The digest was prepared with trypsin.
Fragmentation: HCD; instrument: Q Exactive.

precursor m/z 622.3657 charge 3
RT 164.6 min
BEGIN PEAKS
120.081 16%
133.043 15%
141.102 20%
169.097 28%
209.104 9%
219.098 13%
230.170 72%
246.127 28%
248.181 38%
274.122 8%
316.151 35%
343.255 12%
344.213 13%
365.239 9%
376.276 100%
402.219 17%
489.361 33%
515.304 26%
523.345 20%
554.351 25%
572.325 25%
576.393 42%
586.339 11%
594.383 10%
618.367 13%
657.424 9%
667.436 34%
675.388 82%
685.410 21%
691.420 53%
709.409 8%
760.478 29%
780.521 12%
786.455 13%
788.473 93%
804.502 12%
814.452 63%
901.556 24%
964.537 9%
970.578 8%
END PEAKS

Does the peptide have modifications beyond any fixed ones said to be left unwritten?
Yes. Modification(s): a TMT 6/10/11-plex tag on the N-terminus, carbamidomethylation on C8 and a TMT 6/10/11-plex tag on K13.

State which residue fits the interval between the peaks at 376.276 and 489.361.
Spacing 113.085 -> leucine or isoleucine (L/I), residue mass 113.084.

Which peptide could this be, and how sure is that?
[TMT6plex]-LSSTGLIC[Carbamidomethyl]IDSLK[TMT6plex] (0.99)

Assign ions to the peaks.
133.04 Imm-C(cam); 230.17 intact tag; 246.13 int(IC[Carbamidomethyl]-CO); 274.12 int(IC[Carbamidomethyl]); 316.15 int(IDS); 343.26 b1; 376.28 y1; 489.36 y2; 576.39 y3; 618.37 b4; 675.39 b5; 691.42 y4; 760.48 a6; 788.47 b6; 804.50 y5; 901.56 b7; 964.54 y6

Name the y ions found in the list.
y1, y2, y3, y4, y5 and y6.